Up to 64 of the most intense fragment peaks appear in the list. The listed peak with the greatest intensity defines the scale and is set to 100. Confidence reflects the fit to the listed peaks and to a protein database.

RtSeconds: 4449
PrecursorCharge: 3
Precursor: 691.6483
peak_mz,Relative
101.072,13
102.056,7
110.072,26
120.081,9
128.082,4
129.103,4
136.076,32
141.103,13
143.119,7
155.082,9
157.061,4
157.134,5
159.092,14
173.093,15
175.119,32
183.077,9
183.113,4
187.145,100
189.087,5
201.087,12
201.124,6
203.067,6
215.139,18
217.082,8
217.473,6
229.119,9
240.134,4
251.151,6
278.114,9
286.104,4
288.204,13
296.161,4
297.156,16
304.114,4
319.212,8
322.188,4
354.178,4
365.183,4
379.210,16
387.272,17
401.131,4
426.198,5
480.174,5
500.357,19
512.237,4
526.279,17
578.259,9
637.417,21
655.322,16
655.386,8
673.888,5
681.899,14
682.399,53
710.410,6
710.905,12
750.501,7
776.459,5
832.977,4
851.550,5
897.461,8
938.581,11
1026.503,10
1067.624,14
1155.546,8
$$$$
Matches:
1) EALDTSDWEEK(+114.04)EFGFR (0.99)
Chemical formula: C91H129N23O33 | Calculated monoisotopic mass: 2071.9123 Da | Mass error: +5.2 ppm | Matched intensity: 26% | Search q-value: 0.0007 | Protein match: Adrenocortical dysplasia protein homolog (ACD, Q96AP0) | Location: 74-89 | Observed mass: 2071.923 Da | Stretches of unproven order: E1-A2, L3-W8
Peak assignments: a1 at 102.056; imm F at 120.081; imm W at 159.092; a2 at 173.093; y1 at 175.119; b2-H2O at 183.077; b2 at 201.087; internal-DTS-H2O at 286.104; b3-H2O at 296.161; internal-DTS at 304.114; y2 at 322.188; y3 at 379.210; b5-H2O at 512.237; y4 at 526.279; y5 at 655.322; y6 at 897.461; y7 at 1026.503; y8 at 1155.546

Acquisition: This sample is of Homo sapiens origin. The sample: strain: U2OS; material: cells; treatment: MG132 (proteasome inhibitor); dose: 10 µM; time: 4 h; medium: DMEM with 10% fetal bovine serum; extract: diGly (K-ε-GG) antibody enrichment; fraction: pool P2. Digestion of the proteins employed trypsin. Precursors were fragmented using HCD; instrument: Q Exactive.